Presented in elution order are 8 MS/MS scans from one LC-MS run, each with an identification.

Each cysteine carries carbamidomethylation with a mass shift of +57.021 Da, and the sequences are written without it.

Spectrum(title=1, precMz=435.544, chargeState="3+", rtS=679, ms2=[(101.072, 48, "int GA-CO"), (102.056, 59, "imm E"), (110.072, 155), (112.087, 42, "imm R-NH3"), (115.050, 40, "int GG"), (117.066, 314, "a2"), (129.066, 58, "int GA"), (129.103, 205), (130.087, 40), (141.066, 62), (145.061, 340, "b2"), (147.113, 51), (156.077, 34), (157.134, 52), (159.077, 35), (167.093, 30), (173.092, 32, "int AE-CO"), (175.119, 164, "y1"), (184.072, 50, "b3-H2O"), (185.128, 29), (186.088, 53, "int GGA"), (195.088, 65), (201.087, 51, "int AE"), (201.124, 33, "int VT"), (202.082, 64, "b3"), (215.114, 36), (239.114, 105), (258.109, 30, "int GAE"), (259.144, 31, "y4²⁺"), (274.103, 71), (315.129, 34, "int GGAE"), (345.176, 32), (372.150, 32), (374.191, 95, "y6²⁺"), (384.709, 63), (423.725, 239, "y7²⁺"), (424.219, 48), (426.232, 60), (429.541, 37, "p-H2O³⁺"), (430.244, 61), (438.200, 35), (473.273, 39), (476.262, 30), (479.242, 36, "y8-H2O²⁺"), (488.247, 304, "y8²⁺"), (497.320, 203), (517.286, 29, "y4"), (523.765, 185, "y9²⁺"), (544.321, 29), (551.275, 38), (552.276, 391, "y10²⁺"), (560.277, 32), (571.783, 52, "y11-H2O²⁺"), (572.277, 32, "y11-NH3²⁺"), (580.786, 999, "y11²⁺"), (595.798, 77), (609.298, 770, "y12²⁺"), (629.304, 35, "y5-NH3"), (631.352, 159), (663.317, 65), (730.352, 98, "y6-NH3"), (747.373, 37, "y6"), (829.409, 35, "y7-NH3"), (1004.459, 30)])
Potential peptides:
1. SGGGAEVTEEGRR | 99%
Chemical formula: C50H85N19O22; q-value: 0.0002

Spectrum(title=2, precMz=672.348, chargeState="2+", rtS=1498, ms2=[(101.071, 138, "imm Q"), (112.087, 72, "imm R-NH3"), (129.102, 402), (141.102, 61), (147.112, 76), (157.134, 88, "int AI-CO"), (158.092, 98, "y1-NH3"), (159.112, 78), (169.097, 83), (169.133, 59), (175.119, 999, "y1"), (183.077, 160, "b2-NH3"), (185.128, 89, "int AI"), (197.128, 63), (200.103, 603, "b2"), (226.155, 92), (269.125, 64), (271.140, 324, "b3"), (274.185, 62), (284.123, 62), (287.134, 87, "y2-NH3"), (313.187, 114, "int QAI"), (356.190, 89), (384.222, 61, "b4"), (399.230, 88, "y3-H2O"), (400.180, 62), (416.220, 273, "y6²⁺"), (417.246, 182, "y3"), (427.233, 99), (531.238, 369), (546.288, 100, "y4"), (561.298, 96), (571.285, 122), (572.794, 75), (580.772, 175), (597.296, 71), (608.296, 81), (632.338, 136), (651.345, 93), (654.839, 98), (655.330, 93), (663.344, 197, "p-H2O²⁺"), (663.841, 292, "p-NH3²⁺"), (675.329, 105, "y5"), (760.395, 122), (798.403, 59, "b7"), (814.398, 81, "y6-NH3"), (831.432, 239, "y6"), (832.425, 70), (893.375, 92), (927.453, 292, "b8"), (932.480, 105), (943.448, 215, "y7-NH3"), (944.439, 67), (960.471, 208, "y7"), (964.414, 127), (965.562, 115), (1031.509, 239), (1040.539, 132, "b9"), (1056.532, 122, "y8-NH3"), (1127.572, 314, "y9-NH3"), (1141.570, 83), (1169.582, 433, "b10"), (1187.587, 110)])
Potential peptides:
1. AQAIEREEIER | 99%
Chemical formula: C55H94N18O21; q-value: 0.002

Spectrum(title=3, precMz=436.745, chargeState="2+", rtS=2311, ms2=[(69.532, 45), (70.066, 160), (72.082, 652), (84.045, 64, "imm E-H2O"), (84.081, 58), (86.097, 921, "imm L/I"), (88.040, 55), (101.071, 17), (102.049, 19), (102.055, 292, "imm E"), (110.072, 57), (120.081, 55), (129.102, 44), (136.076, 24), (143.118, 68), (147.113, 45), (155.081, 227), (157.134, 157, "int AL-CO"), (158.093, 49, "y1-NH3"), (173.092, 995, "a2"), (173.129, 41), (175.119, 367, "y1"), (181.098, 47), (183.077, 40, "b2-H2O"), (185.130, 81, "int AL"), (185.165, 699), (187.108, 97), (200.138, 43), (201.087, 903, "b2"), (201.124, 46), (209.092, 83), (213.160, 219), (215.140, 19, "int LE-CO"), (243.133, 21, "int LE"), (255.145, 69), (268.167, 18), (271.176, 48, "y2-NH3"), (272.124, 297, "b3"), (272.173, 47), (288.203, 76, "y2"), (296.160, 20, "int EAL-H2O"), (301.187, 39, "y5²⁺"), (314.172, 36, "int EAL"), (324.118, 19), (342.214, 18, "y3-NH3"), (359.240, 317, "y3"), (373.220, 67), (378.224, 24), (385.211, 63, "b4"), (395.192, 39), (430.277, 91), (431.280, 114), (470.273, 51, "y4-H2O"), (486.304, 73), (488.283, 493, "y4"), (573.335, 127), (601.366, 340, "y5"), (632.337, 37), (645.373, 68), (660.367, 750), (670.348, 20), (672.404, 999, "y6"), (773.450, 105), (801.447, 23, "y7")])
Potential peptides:
1. AEALEAIR | 99%
Chemical formula: C37H65N11O13; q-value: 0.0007
Probably co-isolated: VLSSLTPR [z=2] - b2 213.160, y2 272.173, y3 373.220, y4 486.304, y5 573.335, y6 660.367, y7 773.450

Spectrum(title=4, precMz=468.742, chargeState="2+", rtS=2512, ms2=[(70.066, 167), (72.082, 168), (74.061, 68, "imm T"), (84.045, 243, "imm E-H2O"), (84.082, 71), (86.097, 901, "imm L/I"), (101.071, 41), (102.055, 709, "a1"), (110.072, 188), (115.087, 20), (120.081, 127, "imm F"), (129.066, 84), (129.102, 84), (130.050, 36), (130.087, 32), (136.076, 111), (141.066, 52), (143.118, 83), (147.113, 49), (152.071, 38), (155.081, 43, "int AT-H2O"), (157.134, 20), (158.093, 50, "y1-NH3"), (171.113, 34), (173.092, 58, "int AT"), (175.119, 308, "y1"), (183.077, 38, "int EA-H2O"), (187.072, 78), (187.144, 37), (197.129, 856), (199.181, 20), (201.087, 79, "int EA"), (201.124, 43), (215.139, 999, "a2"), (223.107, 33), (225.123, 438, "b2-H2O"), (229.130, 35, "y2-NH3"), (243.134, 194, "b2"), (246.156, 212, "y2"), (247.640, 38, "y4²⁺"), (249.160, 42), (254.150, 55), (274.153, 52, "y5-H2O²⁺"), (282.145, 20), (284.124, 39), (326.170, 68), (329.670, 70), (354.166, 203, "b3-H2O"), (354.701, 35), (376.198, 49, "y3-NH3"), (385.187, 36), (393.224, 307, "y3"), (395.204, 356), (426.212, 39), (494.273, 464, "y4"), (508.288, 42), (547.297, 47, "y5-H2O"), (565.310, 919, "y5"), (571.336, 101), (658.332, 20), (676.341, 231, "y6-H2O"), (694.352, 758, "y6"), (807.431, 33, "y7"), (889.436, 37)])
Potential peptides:
1. ELEATFAR | 99%
Chemical formula: C41H65N11O14; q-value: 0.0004

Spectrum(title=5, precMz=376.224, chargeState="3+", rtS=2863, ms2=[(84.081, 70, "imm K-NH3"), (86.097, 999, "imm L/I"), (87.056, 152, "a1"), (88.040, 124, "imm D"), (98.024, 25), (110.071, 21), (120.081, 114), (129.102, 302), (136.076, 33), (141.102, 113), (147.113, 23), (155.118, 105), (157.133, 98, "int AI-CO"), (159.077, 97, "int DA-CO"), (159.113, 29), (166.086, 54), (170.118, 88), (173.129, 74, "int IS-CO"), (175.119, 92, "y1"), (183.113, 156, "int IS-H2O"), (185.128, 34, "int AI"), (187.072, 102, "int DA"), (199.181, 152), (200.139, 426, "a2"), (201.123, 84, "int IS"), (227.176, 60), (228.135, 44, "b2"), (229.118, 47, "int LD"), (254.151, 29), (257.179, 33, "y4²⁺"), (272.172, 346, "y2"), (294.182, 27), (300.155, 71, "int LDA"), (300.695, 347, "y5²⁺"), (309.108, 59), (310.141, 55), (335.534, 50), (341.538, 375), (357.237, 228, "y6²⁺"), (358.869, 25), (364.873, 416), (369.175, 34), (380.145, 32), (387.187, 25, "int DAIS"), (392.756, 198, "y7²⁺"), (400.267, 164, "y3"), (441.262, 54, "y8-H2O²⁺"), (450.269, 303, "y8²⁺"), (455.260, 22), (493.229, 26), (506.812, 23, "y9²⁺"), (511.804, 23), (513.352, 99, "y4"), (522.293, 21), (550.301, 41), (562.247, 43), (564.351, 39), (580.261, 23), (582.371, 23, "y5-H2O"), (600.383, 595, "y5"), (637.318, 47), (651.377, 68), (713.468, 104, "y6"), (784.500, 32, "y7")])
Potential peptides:
1. NLDAISLKPR | 99%
Chemical formula: C49H87N15O15; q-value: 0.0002

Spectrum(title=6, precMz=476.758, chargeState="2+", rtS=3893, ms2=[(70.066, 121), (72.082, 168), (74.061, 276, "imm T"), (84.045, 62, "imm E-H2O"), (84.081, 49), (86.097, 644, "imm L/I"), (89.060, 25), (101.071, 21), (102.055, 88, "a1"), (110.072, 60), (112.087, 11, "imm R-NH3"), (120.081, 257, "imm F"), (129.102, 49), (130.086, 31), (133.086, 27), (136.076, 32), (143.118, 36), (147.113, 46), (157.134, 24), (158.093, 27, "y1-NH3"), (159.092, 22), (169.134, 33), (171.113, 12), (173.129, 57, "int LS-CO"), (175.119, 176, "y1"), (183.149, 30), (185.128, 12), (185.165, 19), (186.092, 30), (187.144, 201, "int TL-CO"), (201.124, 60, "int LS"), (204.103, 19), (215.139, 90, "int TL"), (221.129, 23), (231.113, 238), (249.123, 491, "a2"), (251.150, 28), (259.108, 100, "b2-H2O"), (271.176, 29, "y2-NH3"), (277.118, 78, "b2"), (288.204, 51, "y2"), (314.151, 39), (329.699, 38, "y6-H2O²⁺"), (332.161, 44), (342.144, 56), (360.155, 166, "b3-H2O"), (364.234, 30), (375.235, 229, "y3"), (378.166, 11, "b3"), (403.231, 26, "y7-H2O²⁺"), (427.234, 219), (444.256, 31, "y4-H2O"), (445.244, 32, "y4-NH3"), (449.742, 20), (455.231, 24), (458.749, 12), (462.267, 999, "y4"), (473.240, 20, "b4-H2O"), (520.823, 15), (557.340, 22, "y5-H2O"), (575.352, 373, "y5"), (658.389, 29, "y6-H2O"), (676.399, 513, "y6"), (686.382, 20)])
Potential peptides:
1. EFTLSSLR | 99%
Chemical formula: C42H69N11O14; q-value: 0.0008

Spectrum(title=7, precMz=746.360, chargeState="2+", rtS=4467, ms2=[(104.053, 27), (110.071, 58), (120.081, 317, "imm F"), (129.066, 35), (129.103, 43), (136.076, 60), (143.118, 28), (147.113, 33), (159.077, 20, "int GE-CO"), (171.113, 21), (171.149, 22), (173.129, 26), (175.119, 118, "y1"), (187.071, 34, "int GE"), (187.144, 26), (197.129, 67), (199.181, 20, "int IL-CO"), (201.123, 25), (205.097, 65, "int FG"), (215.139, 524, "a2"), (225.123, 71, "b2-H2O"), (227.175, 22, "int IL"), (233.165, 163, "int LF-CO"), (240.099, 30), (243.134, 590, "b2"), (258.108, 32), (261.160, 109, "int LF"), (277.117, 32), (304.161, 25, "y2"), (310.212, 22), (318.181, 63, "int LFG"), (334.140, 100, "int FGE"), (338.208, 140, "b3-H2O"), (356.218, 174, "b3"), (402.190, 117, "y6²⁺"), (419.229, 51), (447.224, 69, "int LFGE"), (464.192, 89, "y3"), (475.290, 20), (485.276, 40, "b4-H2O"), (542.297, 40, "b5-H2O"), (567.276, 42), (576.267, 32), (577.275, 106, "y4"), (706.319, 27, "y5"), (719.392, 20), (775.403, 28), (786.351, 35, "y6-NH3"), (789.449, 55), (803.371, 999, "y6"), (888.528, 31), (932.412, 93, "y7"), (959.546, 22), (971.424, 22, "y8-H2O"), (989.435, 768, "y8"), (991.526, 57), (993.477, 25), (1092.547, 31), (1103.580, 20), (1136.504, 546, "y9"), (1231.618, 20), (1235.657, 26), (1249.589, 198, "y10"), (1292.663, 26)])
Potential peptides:
1. EILFGEPEICER | 99%
Chemical formula: C65H102N16O22S; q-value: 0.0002

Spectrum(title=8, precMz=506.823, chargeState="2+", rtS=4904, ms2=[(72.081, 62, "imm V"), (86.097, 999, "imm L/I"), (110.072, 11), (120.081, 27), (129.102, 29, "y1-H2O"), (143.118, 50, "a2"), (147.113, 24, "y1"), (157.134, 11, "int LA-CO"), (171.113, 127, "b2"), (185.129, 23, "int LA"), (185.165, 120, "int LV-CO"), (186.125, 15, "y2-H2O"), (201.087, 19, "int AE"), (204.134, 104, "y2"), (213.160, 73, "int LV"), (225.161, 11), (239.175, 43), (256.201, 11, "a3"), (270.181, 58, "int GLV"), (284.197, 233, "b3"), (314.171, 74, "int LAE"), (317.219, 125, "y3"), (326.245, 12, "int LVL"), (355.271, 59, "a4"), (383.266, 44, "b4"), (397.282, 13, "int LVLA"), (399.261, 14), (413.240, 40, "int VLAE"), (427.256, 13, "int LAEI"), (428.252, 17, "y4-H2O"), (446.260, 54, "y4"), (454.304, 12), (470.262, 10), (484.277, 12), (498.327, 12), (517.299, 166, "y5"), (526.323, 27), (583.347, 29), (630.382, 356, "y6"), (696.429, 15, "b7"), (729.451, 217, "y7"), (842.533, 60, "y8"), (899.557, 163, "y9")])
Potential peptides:
1. LGLVLAEIGK | 99%
Chemical formula: C47H85N11O13; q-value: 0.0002

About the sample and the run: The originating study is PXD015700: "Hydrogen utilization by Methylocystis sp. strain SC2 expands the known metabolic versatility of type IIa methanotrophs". The sample was sourced from Methylocystis hydrogenophila. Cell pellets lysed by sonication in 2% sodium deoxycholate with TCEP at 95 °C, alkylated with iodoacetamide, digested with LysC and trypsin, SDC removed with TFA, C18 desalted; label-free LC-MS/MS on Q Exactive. The sample: strain: SC2; material: cells. Protease: trypsin. Which instrument? Q Exactive.